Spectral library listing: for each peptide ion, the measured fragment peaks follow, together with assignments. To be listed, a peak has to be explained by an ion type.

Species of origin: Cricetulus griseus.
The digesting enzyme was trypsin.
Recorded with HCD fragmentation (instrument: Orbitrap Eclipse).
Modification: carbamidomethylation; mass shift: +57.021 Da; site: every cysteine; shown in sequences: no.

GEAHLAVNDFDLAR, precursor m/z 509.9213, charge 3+
159.077 72 a2+
175.119 239 y1+
187.071 55 b2+
209.103 56 internal-AH
229.129 78 y2-NH3+
230.077 110 internal-ND
246.155 227 y2+
311.171 53 y5++
322.188 57 internal-AHL
359.239 606 y3+
367.171 59 a4+
395.167 91 b4+
474.266 999 y4+
480.255 76 a5+
508.251 147 b5+
551.295 79 a6+
579.288 492 b6+
621.335 359 y5+
678.354 290 b7+
736.359 311 y6+
850.404 143 y7+
907.423 220 b9+
Reliability: very strong

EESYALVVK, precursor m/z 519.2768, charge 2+
129.102 415 y1-H2O+
130.086 316 y1-NH3+
136.075 999 imm(Y)
147.112 497 y1+
231.098 405 a2+
241.082 380 b2-H2O+
246.181 591 y2+
284.196 225 internal-ALV
322.140 199 internal-SYA
345.248 405 y3+
435.224 195 internal-SYAL
458.333 247 y4+
491.179 183 b4-H2O+
510.277 196 p-H2O++
529.370 931 y5+
562.214 239 b5-H2O+
692.432 280 y6+
779.466 764 y7+
Reliability: very strong

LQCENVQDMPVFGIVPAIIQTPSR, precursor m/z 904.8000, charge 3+
197.127 56 internal-PV
242.149 45 b2+
282.181 37 internal-PAI
318.181 36 internal-FGI
344.197 32 internal-PVF
359.204 27 y3+
401.217 67 internal-PVFG
460.251 35 y4+
491.787 159 y9++
514.303 31 internal-PVFGI
541.318 25 y10++
588.310 58 y5+
617.360 37 y12-H2O++
701.397 86 y6+
744.328 65 b6+
814.478 45 y7+
872.402 27 b7+
885.514 30 y8+
982.565 999 y9+
987.416 83 b8+
1081.631 126 y10+
1101.426 55 b9-NH3+
1118.456 172 b9+
1194.721 30 y11+
1251.742 76 y12+
1314.569 55 b11+
1398.792 51 y13+
1518.658 62 b13+
Reliability: very strong